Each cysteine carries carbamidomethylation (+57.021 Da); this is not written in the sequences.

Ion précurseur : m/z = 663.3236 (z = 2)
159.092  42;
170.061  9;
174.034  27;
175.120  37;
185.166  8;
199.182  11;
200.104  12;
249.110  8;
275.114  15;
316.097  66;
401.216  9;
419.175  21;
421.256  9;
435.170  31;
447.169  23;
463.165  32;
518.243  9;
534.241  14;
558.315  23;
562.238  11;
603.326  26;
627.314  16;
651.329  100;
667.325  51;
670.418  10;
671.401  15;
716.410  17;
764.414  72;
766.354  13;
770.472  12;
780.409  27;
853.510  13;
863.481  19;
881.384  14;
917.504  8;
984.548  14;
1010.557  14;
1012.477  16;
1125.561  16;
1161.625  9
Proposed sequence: (pyro)-QGM(ox)FVLPFMTR
Estimated confidence: very strong
Next best: nothing close
Modifications: cyclisation to pyroglutamate on the N-terminus and oxidation on M3 | Molecular formula: C61H92N14O15S2 | Calculated monoisotopic mass: 1324.6308 Da | Mass error: +1.4 ppm | Explained intensity: 44% | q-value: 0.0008 | Source protein: Photosystem II CP47 reaction center protein (psbB, P37255) | Location: 58-68 | Taxon: Chlamydomonas reinhardtii | Neutral mass: 1324.633 Da | Order taken from the database: Q1-M3, P7-T10
Matched peaks:
- 175.120: y1
- 316.097: b3
- 435.170: a4
- 463.165: b4
- 534.241: a5
- 562.238: b5
- 651.329: y5
- 764.414: y6
- 863.481: y7
- 1010.557: y8

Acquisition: The analysed material came from Chlamydomonas reinhardtii. Proteins were subjected to digestion with trypsin. MS/MS acquired on Orbitrap Exploris 480.